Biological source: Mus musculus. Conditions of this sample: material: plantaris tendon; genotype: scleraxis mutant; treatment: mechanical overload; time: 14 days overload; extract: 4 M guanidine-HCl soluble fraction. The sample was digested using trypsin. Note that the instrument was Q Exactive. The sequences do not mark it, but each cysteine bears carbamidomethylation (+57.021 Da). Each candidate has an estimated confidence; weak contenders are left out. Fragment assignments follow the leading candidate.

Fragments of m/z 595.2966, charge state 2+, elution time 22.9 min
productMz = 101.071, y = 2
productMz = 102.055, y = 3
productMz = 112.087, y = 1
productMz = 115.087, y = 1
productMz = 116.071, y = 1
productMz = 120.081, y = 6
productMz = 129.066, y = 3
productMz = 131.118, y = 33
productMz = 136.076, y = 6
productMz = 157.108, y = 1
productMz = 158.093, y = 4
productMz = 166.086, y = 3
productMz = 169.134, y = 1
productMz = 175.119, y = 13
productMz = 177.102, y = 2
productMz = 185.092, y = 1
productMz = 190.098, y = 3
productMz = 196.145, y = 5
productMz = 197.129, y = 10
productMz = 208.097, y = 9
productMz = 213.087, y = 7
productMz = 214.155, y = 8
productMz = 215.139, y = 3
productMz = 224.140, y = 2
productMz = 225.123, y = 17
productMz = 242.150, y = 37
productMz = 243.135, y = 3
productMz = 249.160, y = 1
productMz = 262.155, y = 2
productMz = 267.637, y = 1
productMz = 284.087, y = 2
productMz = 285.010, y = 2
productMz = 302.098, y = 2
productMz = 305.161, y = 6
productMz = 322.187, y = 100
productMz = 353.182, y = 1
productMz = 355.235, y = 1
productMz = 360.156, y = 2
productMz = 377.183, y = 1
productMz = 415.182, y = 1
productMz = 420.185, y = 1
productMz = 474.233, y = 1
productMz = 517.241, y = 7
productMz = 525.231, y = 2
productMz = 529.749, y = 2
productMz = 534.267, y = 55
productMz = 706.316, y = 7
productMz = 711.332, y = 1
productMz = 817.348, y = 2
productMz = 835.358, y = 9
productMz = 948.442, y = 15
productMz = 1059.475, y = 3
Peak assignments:
- y2, 322.187
- y4, 534.267
- b2, 242.150
- b2-NH3, 225.123
- y8, 948.442
- y1, 175.119
- y7, 835.358
- a2, 214.155
- y4-NH3, 517.241
- y6, 706.316
- internal DP, 213.087
- imm(F), 120.081
- y2-NH3, 305.161
- y1-NH3, 158.093
- internal IE-CO, 215.139
- imm(E), 102.055
- y9-NH3, 1059.475
- internal IE, 243.135
- internal EGD-H2O, 284.087
- b2-H2O, 224.140
- imm(Q), 101.071
- internal EGD, 302.098
- y7-H2O, 817.348
- internal PDF, 360.156
- y9-H2O 2+, 529.749
- imm(R-NH3), 112.087
- y3-NH3, 420.185
- b3, 355.235
- internal DP-CO, 185.092
- internal IEGD, 415.182
- y1-H2O, 157.108
Proposed peptides:
#1 IQIEGDPDFR: 99%
Modified residues: none
Theoretical neutral mass: 1188.5775 Da
Explained intensity: 78%
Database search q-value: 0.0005
Protein: Periostin (Postn, Q62009)
Species: Mus musculus
Measured neutral mass: 1188.579 Da